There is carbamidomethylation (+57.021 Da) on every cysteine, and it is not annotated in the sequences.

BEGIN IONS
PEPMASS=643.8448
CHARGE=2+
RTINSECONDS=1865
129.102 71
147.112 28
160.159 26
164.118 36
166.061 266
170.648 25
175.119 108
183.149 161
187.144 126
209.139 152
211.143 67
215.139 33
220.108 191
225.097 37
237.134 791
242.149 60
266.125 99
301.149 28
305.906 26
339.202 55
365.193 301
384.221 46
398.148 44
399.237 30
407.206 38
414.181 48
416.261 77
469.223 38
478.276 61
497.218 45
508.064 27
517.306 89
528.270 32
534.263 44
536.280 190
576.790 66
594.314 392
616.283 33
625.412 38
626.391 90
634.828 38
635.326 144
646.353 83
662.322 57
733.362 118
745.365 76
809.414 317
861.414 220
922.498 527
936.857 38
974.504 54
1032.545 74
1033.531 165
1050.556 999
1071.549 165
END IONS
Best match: VHQLYETIQR
Conf.: almost certain
Formula: C57H91N17O17
Mass error: -2.2 ppm
Matched intensity: 64%
Bond coverage: 8 of 9
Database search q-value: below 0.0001
Species: Homo sapiens
Precursor neutral mass: 1285.675 Da
Order not fixed by the main ion series: I8-Q9
Identified fragments: 175.119 [y1], 416.261 [y3], 517.306 [y4], 646.353 [y5], 809.414 [y6], 922.498 [y7], 1050.556 [y8], 594.314 [y9++], 237.134 [b2], 365.193 [b3], 478.276 [b4], 399.237 [y3-NH3], 1032.545 [y8-H2O], 1033.531 [y8-NH3], 209.139 [a2], 635.326 [p-NH3++], 187.144 [TI-CO internal], 215.139 [TI internal], 242.149 [QL internal], 266.125 [HQ internal]

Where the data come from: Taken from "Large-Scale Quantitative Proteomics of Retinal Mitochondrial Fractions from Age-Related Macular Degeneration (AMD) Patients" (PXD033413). Species sampled: Homo sapiens. Conditions of this sample: material: retinal pigment epithelium, organelle-enriched fraction; clinical group: early AMD (Minnesota Grading System stage 2). The digestion used trypsin. The instrument was Orbitrap Fusion Lumos.